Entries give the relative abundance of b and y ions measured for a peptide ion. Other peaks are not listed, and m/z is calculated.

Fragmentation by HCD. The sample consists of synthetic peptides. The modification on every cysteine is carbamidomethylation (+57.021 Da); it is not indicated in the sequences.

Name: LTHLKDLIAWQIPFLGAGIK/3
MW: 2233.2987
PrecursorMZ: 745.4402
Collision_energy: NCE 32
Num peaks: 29
147.113 2 y1
215.139 1 b2
317.218 4 y3
352.198 6 b3
388.255 3 y4
401.745 18 y8²⁺
445.277 10 y5
458.287 3 y9²⁺
465.282 5 b4
467.790 2 b8²⁺
503.308 3 b9²⁺
558.361 8 y6
593.377 1 b5
596.348 8 b10²⁺
660.377 13 b11²⁺
705.429 7 y7
708.404 3 b6
716.919 2 b12²⁺
802.482 100 y8
821.488 6 b7
915.566 18 y9
934.572 9 b8
1005.609 14 b9
1043.625 7 y10
1191.688 6 b10
1229.704 2 y11
1300.741 2 y12
1319.747 4 b11
1432.831 2 b12

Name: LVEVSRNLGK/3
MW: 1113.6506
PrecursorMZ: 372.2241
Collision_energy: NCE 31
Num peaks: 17
147.113 55 y1
159.113 2 y3²⁺
204.134 51 y2
213.160 23 b2
294.185 2 y5²⁺
317.218 8 y3
337.701 12 y6²⁺
342.202 2 b3
387.235 44 y7²⁺
431.261 4 y4
451.756 100 y8²⁺
501.291 50 y9²⁺
587.362 5 y5
674.394 81 y6
773.463 62 y7
798.447 6 b7
902.505 26 y8

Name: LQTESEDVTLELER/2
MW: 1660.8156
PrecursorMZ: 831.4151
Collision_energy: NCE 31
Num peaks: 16
175.119 15 y1
242.150 71 b2
304.162 7 y2
343.198 15 b3
417.246 15 y3
472.240 4 b4
546.288 20 y4
659.372 17 y5
688.315 7 b6
760.420 49 y6
859.488 29 y7
974.515 38 y8
1103.558 27 y9
1190.590 65 y10
1319.633 32 y11
1420.680 100 y12

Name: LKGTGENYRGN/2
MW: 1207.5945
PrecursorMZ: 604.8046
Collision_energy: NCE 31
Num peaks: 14
242.186 21 b2
299.208 2 b3
346.183 2 y3
400.255 2 b4
484.215 2 y9²⁺
509.247 1 y4
510.267 1 b9²⁺
538.778 3 b10²⁺
548.263 55 y10²⁺
623.290 6 y5
752.332 3 y6
809.354 17 y7
910.401 12 y8
967.423 100 y9

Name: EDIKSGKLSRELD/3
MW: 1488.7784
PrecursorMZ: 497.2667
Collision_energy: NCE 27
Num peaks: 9
134.045 29 y1
245.077 29 b2
366.698 29 y6²⁺
502.772 71 y9²⁺
566.820 86 y10²⁺
619.305 100 y5
623.362 86 y11²⁺
680.875 29 y12²⁺
732.389 57 y6

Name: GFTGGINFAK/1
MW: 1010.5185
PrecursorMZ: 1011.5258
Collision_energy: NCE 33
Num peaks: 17
147.113 12 y1
205.097 5 b2
218.150 25 y2
306.145 10 b3
363.166 6 b4
365.218 44 y3
420.188 32 b5
479.261 100 y4
533.272 16 b6
592.345 16 y5
647.315 12 b7
649.367 21 y6
706.388 30 y7
794.383 24 b8
807.436 29 y8
865.420 9 b9
954.504 5 y9

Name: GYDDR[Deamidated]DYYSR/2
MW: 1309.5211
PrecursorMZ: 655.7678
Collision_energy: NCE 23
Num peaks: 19
175.119 13 y1
221.092 60 b2
262.151 41 y2
336.119 40 b3
425.214 52 y3
430.698 4 y6²⁺
451.146 22 b4
488.212 4 y7²⁺
545.725 21 y8²⁺
588.278 49 y4
608.231 7 b5
627.257 7 y9²⁺
703.305 100 y5
723.258 5 b6
860.390 22 y6
886.321 2 b7
975.417 30 y7
1049.385 2 b8
1090.444 53 y8

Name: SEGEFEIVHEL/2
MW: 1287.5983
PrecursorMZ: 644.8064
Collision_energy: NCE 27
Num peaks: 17
132.102 2 y1
217.082 100 b2
261.145 2 y2
274.103 29 b3
398.203 56 y3
403.146 23 b4
443.737 5 y7²⁺
497.272 25 y4
550.214 4 b5
579.259 1 b10²⁺
610.356 22 y5
679.257 3 b6
739.398 20 y6
792.341 2 b7
886.467 33 y7
1015.509 5 y8
1072.531 44 y9

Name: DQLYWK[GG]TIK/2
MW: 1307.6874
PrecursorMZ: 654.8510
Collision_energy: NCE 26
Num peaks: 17
147.113 9 y1
244.093 100 b2
260.197 4 y2
357.177 42 b3
361.245 11 y3
476.766 4 y6²⁺
520.240 10 b4
533.308 7 y7²⁺
597.338 4 y8²⁺
603.382 20 y4
706.320 4 b5
789.462 61 y5
948.457 3 b6
952.525 86 y6
1049.505 2 b7
1065.609 63 y7
1162.589 2 b8